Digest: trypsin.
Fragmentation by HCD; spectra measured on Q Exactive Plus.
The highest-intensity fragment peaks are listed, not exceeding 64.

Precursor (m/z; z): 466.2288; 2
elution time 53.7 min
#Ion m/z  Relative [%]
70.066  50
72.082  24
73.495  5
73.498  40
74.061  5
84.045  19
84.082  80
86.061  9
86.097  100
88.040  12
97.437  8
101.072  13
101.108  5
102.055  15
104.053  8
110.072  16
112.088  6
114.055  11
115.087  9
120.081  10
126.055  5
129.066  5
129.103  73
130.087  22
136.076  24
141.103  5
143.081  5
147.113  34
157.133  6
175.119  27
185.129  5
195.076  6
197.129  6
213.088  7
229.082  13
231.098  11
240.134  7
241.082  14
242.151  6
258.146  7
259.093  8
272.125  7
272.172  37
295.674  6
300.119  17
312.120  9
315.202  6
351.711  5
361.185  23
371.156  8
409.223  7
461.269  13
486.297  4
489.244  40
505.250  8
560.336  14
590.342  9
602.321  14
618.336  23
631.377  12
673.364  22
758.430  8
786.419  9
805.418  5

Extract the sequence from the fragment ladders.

The 2+ precursor at m/z 466.2288 corresponds to a neutral mass of 930.443 Da.

y-ion series, C-terminus onward, starting at 19.018 (water plus a proton):
y1 175.119: +156.101 = R
y? 361.185: +186.066 = a gap (could be W, or A + D, or E + G, in either order)
y? 489.244: +128.059 = Q
y? 602.321: +113.077 = L/I
y? 673.364: +71.043 = A
Intact peptide (MH+) less the final y ion: 258.09 = possibly E + E

These singly charged ions give only part of the sequence: (258.09 Da)ALQ(186.066 Da)R. Any L could be I.

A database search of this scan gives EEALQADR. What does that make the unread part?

258.09: EE, 258.085 by calculation
186.066: AD, 186.064 by calculation
Calculated mass 930.441 Da; observed 930.443 Da.

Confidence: almost certain
Matched peaks:
175.119,y1
361.185,y3
489.244,y4
602.321,y5
673.364,y6
259.093,b2
241.082,b2-H2O
312.120,b3-H2O
102.055,a1
231.098,a2
84.045,imm. E-H2O
86.097,imm. L/I
88.040,imm. D
101.072,imm. Q
112.088,imm. R-NH3